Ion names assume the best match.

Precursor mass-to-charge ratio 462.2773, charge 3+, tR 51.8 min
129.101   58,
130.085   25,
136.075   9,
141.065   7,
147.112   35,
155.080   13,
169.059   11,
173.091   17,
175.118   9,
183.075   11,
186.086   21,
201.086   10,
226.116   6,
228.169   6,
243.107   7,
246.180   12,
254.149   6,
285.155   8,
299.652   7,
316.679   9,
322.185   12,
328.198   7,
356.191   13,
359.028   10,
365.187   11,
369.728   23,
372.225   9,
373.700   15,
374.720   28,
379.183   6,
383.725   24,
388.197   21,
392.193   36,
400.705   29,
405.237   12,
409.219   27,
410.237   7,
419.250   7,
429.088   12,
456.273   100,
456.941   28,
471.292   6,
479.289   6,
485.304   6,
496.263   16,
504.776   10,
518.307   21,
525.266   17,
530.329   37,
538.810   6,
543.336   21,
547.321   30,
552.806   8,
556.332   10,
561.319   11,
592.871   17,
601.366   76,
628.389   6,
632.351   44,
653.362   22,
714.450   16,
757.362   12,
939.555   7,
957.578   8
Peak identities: 129.101 = y1-H2O | 130.085 = y1-NH3 | 147.112 = y1 | 173.091 = a2 | 183.075 = b2-H2O | 201.086 = b2 | 228.169 = y2-H2O | 243.107 = internal AGN | 246.180 = y2 | 285.155 = internal GNI | 356.191 = internal LAGN | 372.225 = internal KDK | 383.725 = b7-H2O²⁺ | 410.237 = b4-H2O | 456.273 = precursor-H2O³⁺ | 471.292 = internal VKDK | 479.289 = y9²⁺ | 485.304 = internal KDKL | 504.776 = b10-H2O²⁺ | 525.266 = b5-H2O | 530.329 = y5 | 543.336 = y10²⁺ | 561.319 = b11-H2O²⁺ | 592.871 = y11²⁺ | 601.366 = y6 | 628.389 = y12²⁺ | 653.362 = b6-H2O | 714.450 = y7 | 939.555 = y9-H2O | 957.578 = y9
Sequence: EAVKDKLAGNIVK
Assignment confidence: high, 99%
Modifications: none | Chemical formula: C61H109N17O19 | Explained intensity: 53% | Bonds covered: 9 of 12 | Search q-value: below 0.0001 | From protein: Leucine--tRNA ligase (leuS, A0ABV2FTY5) | Residues: 778-790 | Species: Enterocloster citroniae | Measured neutral mass: 1383.810 Da | Order taken from the database: D5-K6, G9-I11

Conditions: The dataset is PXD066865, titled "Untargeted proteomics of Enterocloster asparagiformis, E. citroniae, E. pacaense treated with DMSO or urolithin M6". Sample details: material: cell lysate; treatment: vehicle (DMSO); time: 4 h. Proteins were proteolysed with trypsin. Spectra from Orbitrap Fusion.